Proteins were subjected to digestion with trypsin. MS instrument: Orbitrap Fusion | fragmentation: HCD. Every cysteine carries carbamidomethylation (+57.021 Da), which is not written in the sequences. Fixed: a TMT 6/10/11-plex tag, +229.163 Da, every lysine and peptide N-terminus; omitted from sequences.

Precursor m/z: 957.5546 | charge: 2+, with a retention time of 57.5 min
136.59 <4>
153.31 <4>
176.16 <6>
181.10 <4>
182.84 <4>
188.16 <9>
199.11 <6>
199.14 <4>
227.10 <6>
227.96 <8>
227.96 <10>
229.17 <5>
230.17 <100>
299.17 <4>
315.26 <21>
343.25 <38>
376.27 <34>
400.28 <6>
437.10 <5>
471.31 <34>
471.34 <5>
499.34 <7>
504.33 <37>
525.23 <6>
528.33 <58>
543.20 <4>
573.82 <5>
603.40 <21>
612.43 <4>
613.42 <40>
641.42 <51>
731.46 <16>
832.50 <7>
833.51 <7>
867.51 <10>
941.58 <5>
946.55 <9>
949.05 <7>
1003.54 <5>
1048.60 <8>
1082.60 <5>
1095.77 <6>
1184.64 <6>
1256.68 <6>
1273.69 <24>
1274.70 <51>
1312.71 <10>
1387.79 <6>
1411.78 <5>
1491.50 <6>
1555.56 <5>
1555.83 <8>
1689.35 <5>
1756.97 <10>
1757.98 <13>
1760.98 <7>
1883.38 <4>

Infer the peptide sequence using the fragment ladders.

The neutral mass of the precursor (m/z 957.5546, 2+) is 1913.095 Da.

y series, read from the C-terminus, starting from water plus a proton (19.018):
y1 376.27: +357.25 = K(+229.16)
y2 504.33: +128.06 = Q
y3 603.40: +99.07 = V
y4 731.46: +128.06 = Q
y5 832.50: +101.04 = T
y6 946.55: +114.05 = N
y? 1273.69: +327.14 = residues left unassigned
End of the y ladder to MH+: 640.41 = residues left unassigned

Starting from a proton (1.007), the b series reads from the N-terminus:
b1 343.25: +342.24 = L/I with the terminal +229.16
b2 471.31: +128.06 = Q
b3 528.33: +57.02 = G
b4 641.42: +113.09 = L/I
b6 867.51: +226.09 = a gap (could be E + P, in either order)
b8 1082.60: +215.09 = a gap (could be N + T, or Q + S, in either order)

Across the two ladders, b 867.51 to the complement of y 946.55: 101.05 = T

Putting the steps together: LQGL[gap 226.09]TNTQVQK. This is not a full sequence. L stands for leucine or isoleucine, which have the same mass.

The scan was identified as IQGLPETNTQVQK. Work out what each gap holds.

Gap 226.09 -> PE (226.095)
Calculated mass 1913.099 Da; observed 1913.095 Da.

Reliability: 0.99
Peaks accounted for:
199.11 → internal-PE-CO
227.10 → internal-PE
230.17 → whole tag
299.17 → internal-QGL
315.26 → a1+
343.25 → b1+
376.27 → y1+
471.31 → b2+
504.33 → y2+
528.33 → b3+
603.40 → y3+
613.42 → a4+
641.42 → b4+
731.46 → y4+
832.50 → y5+
867.51 → b6+
946.55 → y6+
949.05 → precursor-NH3++
1082.60 → b8+
1273.69 → y9+